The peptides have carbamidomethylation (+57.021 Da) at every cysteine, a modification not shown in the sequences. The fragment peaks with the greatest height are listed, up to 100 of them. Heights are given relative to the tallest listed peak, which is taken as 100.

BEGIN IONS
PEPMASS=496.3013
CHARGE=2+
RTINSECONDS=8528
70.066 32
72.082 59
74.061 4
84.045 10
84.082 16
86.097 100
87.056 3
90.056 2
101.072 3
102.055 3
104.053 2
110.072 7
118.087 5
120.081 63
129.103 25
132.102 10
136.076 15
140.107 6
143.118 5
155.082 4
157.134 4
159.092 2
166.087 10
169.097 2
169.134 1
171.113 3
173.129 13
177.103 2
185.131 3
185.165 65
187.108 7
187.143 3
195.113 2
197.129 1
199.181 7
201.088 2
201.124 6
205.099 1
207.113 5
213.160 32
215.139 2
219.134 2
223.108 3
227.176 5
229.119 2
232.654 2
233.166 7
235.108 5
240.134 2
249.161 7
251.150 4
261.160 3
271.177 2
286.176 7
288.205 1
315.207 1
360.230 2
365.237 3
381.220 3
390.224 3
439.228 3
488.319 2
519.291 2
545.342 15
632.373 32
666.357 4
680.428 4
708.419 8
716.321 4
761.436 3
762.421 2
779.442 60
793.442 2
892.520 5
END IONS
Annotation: 132.102 y_1 +L | 288.205 y_2 +R | 488.319 y_4 +SL | 545.342 y_5 +G | 632.373 y_6 +S | 779.442 y_7 +F | 390.224 y_7++ | 892.520 y_8 +L | 213.160 b_2 +VL | 360.230 b_3 +F | 271.177 y_2-NH3 | 761.436 y_7-H2O | 762.421 y_7-NH3 | 381.220 y_7-H2O++ | 185.165 a_2 | 173.129 SL-CO internal | 201.124 SL internal | 207.113 FS-CO internal | 233.166 LF-CO internal | 235.108 FS internal | 261.160 LF internal | 72.082 V immonium | 86.097 L/I immonium | 120.081 F immonium
Sequence: VLFSGSLRL
P(correct): 99%
PTMs: none
Formula: C46H78N12O12
Calculated monoisotopic mass: 990.5862 Da
Precursor error: +1.8 ppm
Matched intensity: 66%
Protein match: Collagen triple helix repeat-containing protein 1 (CTHRC1, Q96CG8)
Position in protein: 139-147
Residues whose order the peaks leave open: S6-L7

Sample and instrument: Species: Homo sapiens. Conditions of this sample: material: glioblastoma cell line cells. Acquired with HCD fragmentation.